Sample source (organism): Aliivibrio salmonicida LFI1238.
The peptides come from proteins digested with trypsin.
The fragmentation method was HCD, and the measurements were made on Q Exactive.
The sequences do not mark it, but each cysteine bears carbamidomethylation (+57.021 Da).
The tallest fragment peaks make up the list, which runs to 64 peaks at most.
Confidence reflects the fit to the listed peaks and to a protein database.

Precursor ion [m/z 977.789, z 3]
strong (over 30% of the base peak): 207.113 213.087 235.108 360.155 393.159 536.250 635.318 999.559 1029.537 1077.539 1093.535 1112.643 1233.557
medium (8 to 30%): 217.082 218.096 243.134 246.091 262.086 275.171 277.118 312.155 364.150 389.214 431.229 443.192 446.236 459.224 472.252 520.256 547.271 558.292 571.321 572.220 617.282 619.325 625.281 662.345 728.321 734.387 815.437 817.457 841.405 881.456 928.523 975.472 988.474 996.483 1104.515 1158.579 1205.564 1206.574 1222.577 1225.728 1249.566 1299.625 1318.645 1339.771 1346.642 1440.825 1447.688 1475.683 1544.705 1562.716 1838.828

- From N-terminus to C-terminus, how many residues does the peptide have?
  25 residues in total.

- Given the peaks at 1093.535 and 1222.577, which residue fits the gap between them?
  The difference is 129.042, which corresponds to glutamate (E), residue mass 129.043.

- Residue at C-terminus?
  That is lysine (K).

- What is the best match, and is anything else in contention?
  NMFIRPTDEELESFEPDFVVM(ox)NGAK
ID confidence: 0.99
Lower-ranked matches: nothing close

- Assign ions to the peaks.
  m/z 207.11: SF-CO internal
m/z 213.09: PD internal
m/z 217.08: TD internal
m/z 218.10: a2
m/z 235.11: SF internal
m/z 243.13: EL internal
m/z 246.09: b2
m/z 262.09: M(ox)N internal
m/z 275.17: y3
m/z 277.12: FE internal
m/z 360.16: PDF internal
m/z 364.15: ESF internal
m/z 389.21: y4
m/z 393.16: b3
m/z 459.22: PDFV internal
m/z 472.25: y5-CH4SO
m/z 536.25: y5
m/z 547.27: y10++
m/z 558.29: PDFVV internal
m/z 571.32: y6-CH4SO
m/z 572.22: PTDEE internal
m/z 617.28: b10++
m/z 635.32: y6
m/z 662.35: b5
m/z 734.39: y7
m/z 817.46: y8-CH4SO
m/z 881.46: y8
m/z 975.47: b8
m/z 996.48: y9
m/z 1029.54: y10-CH4SO
m/z 1093.54: y10
m/z 1104.52: b9
m/z 1158.58: y11-CH4SO
m/z 1205.56: a10
m/z 1206.57: a10 isotope
m/z 1222.58: y11
m/z 1233.56: b10
m/z 1318.65: a11
m/z 1346.64: b11
m/z 1447.69: a12
m/z 1475.68: b12
m/z 1544.71: b13-H2O
m/z 1562.72: b13
m/z 1838.83: b15

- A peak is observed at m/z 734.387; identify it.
  The signal at m/z 734.387 corresponds to y7, namely the last 7 residues (VVMNGAK), charge 1+.